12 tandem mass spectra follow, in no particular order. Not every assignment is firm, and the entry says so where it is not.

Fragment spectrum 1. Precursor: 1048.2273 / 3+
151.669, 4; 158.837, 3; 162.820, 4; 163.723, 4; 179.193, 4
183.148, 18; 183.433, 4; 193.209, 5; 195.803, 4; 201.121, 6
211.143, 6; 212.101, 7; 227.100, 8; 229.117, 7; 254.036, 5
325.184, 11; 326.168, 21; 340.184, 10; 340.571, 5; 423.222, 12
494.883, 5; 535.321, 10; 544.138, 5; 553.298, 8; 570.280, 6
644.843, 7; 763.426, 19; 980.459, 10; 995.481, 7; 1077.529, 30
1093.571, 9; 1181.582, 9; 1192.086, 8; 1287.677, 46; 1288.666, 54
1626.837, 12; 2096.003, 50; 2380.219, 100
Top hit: DIPIPNLPPLDFPSPELPLMELSEDILK
P(correct): 90%
Alternative assignments: none
Monoisotopic mass: 3141.6559 Da
Error: +1.3 ppm
Peak identities:
y21: 2380.22
y11: 1287.68
y9: 1077.53
b3: 326.17
b7: 763.43
int(IP-CO): 183.15
y14: 1626.84
int(PPLD): 423.22
int(IPN): 325.18
int(PIPNL): 535.32
int(PEL): 340.18
y19++: 1093.57
int(PE): 227.10
b2: 229.12
int(PN): 212.10
int(IP): 211.14
a2: 201.12

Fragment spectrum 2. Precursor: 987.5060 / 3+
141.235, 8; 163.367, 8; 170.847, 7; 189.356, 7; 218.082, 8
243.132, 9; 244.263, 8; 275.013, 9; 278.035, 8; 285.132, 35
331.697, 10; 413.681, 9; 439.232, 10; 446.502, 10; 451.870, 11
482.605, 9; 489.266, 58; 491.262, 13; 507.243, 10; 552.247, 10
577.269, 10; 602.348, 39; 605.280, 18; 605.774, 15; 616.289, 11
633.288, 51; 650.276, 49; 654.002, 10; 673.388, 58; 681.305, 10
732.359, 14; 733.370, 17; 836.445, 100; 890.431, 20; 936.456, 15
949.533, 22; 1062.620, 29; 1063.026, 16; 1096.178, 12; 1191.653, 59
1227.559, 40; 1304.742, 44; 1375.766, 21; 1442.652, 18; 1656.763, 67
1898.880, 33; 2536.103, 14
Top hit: FHFMSPPPAQSMVQALELLYALGGLDK
P(correct): 90%
Alternative assignments: none
Monoisotopic mass: 2959.4976 Da
Error: -0.5 ppm
Peak identities:
y8: 836.45
b15: 1656.76
y11: 1191.65
y5: 489.27
y7: 673.39
b5: 650.28
y12: 1304.74
b11: 1227.56
y6: 602.35
b2: 285.13
b17: 1898.88
y10: 1062.62
y9: 949.53
y13: 1375.77
b11-H2O++: 605.28
b19++: 1063.03
b11-NH3++: 605.77
int(PPPAQ): 491.26
b7-H2O++: 413.68
int(LE): 243.13

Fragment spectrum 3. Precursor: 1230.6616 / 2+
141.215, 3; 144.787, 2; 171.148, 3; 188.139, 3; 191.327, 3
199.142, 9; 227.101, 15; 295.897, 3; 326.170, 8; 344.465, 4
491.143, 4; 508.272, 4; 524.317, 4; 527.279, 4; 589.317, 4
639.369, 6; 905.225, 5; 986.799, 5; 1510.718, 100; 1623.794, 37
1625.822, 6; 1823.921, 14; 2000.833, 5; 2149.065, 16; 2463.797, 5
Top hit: VVIPEVSILPEDLEELYDLFK
P(correct): 90%
Alternative assignments: none
Monoisotopic mass: 2459.3087 Da
Error: -0.0 ppm
Peak identities:
y12: 1510.72
y13: 1623.79
y18: 2149.07
int(PE): 227.10
y15: 1823.92
b2: 199.14
int(PEV): 326.17
int(PEVSIL): 639.37
a2: 171.15

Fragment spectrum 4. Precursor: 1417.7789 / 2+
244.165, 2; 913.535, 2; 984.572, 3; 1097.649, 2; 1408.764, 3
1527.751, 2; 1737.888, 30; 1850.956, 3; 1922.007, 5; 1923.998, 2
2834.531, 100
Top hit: ILLSQTTGVAIPLHASSLDDVSLASTPK
P(correct): 60%
Alternative assignments: none
Peak identities:
p: 2834.53
y17: 1737.89
y19: 1922.01
y18: 1850.96
p-H2O++: 1408.76
b10: 984.57
y15: 1527.75
y2: 244.17
b11: 1097.65
b9: 913.54

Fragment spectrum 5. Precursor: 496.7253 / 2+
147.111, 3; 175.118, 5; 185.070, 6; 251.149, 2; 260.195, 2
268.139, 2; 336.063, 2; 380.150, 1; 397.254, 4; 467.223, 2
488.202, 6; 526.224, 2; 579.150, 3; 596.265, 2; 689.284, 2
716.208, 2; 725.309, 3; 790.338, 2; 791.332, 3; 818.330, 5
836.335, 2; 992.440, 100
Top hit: [Gln->pyro-Glu]-QREEYER
P(correct): 90%
Alternative assignments: none
Monoisotopic mass: 991.4359 Da
Error: +0.1 ppm
Peak identities:
p: 992.44
y1: 175.12
b6: 818.33
y5: 725.31
y3: 467.22
b4: 526.22
b5: 689.28
a6: 790.34
b2: 268.14
y4: 596.27
b3-NH3: 380.15

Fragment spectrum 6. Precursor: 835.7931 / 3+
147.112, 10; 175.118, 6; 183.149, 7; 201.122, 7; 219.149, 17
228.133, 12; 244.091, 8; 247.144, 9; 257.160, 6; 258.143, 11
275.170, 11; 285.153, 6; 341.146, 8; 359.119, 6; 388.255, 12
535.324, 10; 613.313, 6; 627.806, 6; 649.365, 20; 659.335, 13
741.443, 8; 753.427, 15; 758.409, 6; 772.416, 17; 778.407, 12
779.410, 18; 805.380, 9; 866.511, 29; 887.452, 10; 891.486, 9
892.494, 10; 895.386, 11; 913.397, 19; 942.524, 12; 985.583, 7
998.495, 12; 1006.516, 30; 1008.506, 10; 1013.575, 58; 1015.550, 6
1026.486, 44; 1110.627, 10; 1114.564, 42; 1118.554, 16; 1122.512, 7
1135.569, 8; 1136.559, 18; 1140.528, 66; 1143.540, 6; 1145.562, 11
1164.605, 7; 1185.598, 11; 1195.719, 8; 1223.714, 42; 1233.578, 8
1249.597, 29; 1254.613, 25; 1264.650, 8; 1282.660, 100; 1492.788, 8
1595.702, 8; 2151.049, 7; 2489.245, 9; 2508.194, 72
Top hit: ERPISLGIFPLPAGDGLLTPDAQK
P(correct): 99%
Alternative assignments: none
Monoisotopic mass: 2504.3639 Da
Error: -2.6 ppm
Peak identities:
y13: 1282.66
b9: 1013.58
b11: 1223.71
y11: 1114.56
b8: 866.51
y7: 772.42
b7: 753.43
y6: 659.34
y9: 942.52
y2: 275.17
y2-NH3: 258.14
y12: 1185.60
y1: 147.11
b10: 1110.63
y15: 1492.79
int(PAGD): 341.15
a11: 1195.72
y13-H2O: 1264.65
int(AGD): 244.09
a9: 985.58
y2-H2O: 257.16

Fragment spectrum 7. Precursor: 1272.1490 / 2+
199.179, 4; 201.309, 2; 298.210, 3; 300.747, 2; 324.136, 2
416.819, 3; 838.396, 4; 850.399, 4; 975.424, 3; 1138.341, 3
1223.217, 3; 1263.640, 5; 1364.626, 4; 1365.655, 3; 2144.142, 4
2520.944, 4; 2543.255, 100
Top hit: LIALLANGEFHSGEQLGETLGMSR
P(correct): 60%
Alternative assignments: none
Peak identities:
p-NH3++: 1263.64
y13: 1364.63
a2: 199.18
y8: 850.40
b3: 298.21

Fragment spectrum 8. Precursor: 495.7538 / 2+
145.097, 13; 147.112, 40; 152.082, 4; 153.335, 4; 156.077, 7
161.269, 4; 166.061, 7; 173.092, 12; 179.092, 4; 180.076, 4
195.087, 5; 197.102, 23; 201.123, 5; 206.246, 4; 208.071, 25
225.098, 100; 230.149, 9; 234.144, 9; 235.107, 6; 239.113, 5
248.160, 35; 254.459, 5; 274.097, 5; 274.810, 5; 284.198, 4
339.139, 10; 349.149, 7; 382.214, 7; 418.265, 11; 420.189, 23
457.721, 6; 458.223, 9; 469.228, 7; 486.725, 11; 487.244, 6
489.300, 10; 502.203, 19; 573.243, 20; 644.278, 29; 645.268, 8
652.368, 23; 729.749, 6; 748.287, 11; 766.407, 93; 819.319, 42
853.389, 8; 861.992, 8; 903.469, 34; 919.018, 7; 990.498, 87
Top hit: SHNYAAVTK
P(correct): 99%
Alternative assignments: none
Monoisotopic mass: 989.4930 Da
Error: +0.0 ppm
Peak identities:
b2: 225.10
y7: 766.41
p: 990.50
y1: 147.11
y2: 248.16
y8: 903.47
b6: 644.28
int(NYAA): 420.19
y6: 652.37
a2: 197.10
b5: 573.24
b4: 502.20
y4: 418.27
y5: 489.30
b3: 339.14
y2-H2O: 230.15
int(NYA): 349.15
p-NH3++: 487.24
int(YA): 235.11
y4-NH3++: 201.12

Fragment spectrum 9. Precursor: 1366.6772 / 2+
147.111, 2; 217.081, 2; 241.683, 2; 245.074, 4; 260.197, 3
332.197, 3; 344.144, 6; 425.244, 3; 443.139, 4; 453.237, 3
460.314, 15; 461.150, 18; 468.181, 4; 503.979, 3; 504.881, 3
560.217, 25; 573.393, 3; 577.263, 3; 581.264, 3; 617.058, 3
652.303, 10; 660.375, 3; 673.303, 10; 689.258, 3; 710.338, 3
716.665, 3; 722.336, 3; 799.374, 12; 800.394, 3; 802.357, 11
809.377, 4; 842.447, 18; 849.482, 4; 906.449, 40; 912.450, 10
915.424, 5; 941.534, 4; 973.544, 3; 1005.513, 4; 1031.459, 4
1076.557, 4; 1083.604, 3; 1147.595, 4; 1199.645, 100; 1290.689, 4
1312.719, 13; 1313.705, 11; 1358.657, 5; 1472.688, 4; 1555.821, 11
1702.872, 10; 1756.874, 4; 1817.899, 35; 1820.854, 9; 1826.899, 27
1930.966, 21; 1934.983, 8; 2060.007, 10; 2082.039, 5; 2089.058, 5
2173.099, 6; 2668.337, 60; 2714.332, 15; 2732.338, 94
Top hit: DTDEVIELDFDQLPEGDEVISILK
P(correct): 99%
Alternative assignments: none
Monoisotopic mass: 2731.3328 Da
Error: +2.6 ppm
Peak identities:
y11: 1199.65
p: 2732.34
y16: 1817.90
b5: 560.22
y17: 1930.97
b4: 461.15
y4: 460.31
y12: 1312.72
b7: 802.36
y14: 1555.82
y18: 2060.01
b6: 673.30
y15: 1702.87
int(DEV): 344.14
y19: 2173.10
b8: 915.42
int(DE): 245.07
b4-H2O: 443.14
y9: 973.54
y5: 573.39
y2: 260.20
y1: 147.11
b2: 217.08

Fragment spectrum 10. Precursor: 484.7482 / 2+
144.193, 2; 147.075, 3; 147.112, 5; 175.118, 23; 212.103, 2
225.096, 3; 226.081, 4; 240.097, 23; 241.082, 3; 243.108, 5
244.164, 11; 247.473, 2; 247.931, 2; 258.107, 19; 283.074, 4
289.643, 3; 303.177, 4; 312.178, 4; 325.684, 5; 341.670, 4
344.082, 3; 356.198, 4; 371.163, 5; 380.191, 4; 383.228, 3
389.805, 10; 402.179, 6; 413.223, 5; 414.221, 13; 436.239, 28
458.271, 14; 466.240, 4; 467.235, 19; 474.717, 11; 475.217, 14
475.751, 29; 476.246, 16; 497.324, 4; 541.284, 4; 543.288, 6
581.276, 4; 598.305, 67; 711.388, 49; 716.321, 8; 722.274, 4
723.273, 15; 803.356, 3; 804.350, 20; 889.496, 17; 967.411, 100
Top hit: EQIGQTHR
P(correct): 99%
Alternative assignments: none
Monoisotopic mass: 967.4835 Da
Error: -1.7 ppm
Peak identities:
y5: 598.31
y6: 711.39
b2-H2O: 240.10
y1: 175.12
b2: 258.11
y3: 413.22
y4: 541.28
y2: 312.18
y5-NH3: 581.28
y6++: 356.20
b2-NH3: 241.08

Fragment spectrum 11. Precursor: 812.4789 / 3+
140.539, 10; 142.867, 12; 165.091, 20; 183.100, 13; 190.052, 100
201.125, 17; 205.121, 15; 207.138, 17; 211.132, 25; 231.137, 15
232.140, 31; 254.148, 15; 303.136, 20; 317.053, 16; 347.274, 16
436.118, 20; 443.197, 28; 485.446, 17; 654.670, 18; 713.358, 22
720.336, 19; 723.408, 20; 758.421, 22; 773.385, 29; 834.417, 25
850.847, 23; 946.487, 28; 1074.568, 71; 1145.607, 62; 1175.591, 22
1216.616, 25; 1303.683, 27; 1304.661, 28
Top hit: [Acetyl]-M[Oxidation]LLLLLLPLLWGRERVEGQK
P(correct): 60%
Alternative assignments: none
Peak identities:
b1: 190.05
b2: 303.14

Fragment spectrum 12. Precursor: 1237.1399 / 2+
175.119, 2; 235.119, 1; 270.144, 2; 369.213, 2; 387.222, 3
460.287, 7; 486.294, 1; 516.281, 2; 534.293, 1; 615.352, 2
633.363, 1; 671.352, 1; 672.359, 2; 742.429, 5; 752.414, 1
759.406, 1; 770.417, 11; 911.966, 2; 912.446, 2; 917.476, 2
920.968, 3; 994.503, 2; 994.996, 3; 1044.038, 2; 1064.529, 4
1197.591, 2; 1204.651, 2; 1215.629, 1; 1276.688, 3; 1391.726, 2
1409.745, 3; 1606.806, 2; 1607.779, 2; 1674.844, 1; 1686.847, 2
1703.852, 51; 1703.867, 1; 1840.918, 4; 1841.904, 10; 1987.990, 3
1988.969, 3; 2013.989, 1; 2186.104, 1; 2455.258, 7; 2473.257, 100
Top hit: VTSVVFHPSQDLVFSASPDATIR
P(correct): 99%
Alternative assignments: none
Monoisotopic mass: 2472.2649 Da
Error: +0.1 ppm
Peak identities:
b7: 770.42
y4: 460.29
a7: 742.43
y17: 1840.92
y10: 1064.53
y17++: 920.97
y12: 1276.69
y18++ isotope: 995.00
y18: 1987.99
b4: 387.22
b13: 1409.75
b4-H2O: 369.21
b11: 1197.59
y9: 917.48
y6: 672.36
y17-NH3++: 912.45
b3-H2O: 270.14
y18++: 994.50
y17-H2O++: 911.97
y1: 175.12
y19++: 1044.04
y16-NH3: 1686.85
y13: 1391.73
b6-H2O: 615.35
y15: 1606.81
b7-H2O: 752.41
y7: 759.41
b6: 633.36
b19: 2013.99
b5: 486.29
y16: 1703.87
b21: 2186.10

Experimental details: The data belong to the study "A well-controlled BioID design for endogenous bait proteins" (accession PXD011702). The sample was prepared from Homo sapiens. Digestion protease: trypsin. The mass spectrometer was Q Exactive. Where isotope peaks gave a fragment's charge, it was converted to its singly charged m/z.